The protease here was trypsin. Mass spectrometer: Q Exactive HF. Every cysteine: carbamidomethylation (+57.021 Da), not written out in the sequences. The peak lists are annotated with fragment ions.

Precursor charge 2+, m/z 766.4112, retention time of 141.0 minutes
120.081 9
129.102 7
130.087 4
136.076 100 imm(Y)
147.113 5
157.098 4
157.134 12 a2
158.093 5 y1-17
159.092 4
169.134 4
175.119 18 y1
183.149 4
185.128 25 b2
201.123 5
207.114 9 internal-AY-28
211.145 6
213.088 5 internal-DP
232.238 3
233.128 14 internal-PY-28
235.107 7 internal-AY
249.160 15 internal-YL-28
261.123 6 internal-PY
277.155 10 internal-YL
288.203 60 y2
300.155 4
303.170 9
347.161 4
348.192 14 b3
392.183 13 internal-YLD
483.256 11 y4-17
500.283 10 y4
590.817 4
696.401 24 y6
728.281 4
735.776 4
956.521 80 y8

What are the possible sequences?
IAYLDPYPVPDLR
Probability: 0.99
Alternative assignments: none found

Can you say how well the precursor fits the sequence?
The calculated m/z equals 766.4114; accordingly, the error equals -0.2 ppm.

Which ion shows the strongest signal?
The identity of the m/z 136.076 peak is imm(Y): the immonium ion of tyrosine.